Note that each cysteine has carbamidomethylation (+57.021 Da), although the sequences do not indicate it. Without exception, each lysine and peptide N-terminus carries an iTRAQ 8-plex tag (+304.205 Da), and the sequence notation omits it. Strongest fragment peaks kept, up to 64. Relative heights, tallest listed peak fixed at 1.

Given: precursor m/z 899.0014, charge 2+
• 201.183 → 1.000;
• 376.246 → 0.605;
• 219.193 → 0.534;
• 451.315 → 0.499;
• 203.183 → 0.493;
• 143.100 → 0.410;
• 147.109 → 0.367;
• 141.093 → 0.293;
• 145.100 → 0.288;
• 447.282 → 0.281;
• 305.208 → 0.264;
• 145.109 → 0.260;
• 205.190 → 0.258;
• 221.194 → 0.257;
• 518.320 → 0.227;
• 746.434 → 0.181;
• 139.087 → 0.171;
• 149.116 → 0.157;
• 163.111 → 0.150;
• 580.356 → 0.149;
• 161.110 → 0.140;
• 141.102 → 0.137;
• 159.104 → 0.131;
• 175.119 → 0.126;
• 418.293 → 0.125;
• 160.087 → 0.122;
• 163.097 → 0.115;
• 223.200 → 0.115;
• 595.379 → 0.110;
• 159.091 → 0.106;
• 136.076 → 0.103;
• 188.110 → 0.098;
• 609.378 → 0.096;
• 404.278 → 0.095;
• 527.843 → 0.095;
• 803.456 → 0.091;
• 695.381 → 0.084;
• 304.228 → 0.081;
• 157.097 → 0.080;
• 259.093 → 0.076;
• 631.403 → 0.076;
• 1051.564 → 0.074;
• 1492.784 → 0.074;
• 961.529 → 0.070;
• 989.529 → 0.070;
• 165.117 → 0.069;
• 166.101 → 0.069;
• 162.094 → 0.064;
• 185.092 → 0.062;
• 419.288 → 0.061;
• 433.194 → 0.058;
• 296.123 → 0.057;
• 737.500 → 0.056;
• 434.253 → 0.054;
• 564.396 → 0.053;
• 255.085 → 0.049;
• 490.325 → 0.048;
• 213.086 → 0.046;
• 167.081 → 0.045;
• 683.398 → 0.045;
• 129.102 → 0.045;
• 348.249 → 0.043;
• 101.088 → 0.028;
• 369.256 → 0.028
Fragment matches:
451.32  y1 +K
580.36  y2 +E
695.38  y3 +D
1051.56  y6 +GWI
376.25  b1 +A
447.28  b2 +A
518.32  b3 +A
631.40  b4 +L
746.43  b5 +N(deam)
803.46  b6 +G
989.53  b7 +W
348.25  a1
419.29  a2
490.33  a3
961.53  a7
159.09  W immonium
305.21  whole tag
Peptide call: AAALN(deam)GWIDEK
Confidence: 99%
Runners-up: none in contention
Mods: deamidation on N5
Molecular formula: C67[13C]14H129N19[15N]2O24
Mass error: -2.6 ppm
Intensity explained: 28%
Bond coverage: 10 of 10
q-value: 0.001

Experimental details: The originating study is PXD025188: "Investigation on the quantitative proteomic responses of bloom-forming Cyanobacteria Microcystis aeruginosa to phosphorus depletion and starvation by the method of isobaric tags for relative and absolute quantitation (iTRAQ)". Sampled organism(s): Microcystis aeruginosa. Conditions of this sample: strain: FACHB-905; material: cells; medium: BG-11 with varied phosphorus; time: 7 days; mixed conditions: phosphorus 5.4 mg/L (2 replicates), 0.054 mg/L (3 replicates), 0 mg/L (3 replicates); fraction: SCX fraction 6. Cleavage enzyme: trypsin. Spectra were acquired by HCD fragmentation; the instrument was Q Exactive HF.